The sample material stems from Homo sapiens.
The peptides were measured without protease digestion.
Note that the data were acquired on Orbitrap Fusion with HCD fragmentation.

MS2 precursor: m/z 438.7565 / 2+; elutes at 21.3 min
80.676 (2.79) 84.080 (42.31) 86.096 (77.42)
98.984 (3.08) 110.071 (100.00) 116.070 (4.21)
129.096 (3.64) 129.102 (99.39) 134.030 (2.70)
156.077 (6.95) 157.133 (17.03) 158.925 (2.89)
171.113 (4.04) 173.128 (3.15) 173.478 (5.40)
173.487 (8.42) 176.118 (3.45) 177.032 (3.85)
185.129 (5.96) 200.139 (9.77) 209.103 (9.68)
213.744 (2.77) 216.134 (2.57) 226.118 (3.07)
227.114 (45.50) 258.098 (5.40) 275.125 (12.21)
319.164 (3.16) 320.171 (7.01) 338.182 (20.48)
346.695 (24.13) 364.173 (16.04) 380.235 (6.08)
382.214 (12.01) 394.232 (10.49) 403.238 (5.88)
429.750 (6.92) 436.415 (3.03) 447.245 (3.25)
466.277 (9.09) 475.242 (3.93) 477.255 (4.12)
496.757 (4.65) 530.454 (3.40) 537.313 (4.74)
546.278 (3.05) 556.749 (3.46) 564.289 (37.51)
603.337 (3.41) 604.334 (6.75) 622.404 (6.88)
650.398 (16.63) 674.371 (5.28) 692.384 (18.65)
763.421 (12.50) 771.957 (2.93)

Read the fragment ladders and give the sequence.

Precursor at m/z 438.7565 and 2+, hence neutral mass 875.498 Da.

Starting from water plus a proton (19.018), the y series reads from the C-terminus:
y2 227.114: +208.096 = a gap, perhaps A + H
y3 364.173: +137.059 = H
y4 477.255: +113.082 = L/I
y5 564.289: +87.034 = S
y6 692.384: +128.095 = K
y7 763.421: +71.037 = A
From the final y ion to the whole peptide (MH+): 113.08 = L/I

b series, N-terminal end first, starting from the mass of a proton (1.007):
b2 185.129: +184.122 = a gap, perhaps A + L/I
b 650.398: +465.269 = a gap that this step does not resolve
The gap from the last b ion to the whole peptide (MH+, less water) is 208.10, which corresponds to a gap, perhaps A + H

That gives LAKSLH{208.096}; these steps do not settle the rest. Mass does not tell L from I, so L stands for either.

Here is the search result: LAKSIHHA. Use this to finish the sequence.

208.096: HA, 208.096 by calculation
Whole peptide: calculated 875.498 Da, measured 875.498.

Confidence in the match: confident
Fragment matches:
- 84.08: imm(K-17)
- 86.10: imm(L/I)
- 110.07: imm(H)
- 157.13: a2
- 185.13: b2
- 200.14: internal AK
- 209.10: y2-18
- 216.13: internal KS
- 227.11: y2
- 275.13: internal HH
- 338.18: y6-17^2
- 346.70: y6^2
- 364.17: y3
- 382.21: y7^2
- 394.23: b7^2
- 429.75: precursor-18^2
- 466.28: internal KSIH
- 475.24: internal SIHH
- 477.26: y4
- 546.28: y5-18
- 564.29: y5
- 622.40: a6
- 650.40: b6
- 674.37: y6-18
- 692.38: y6
- 763.42: y7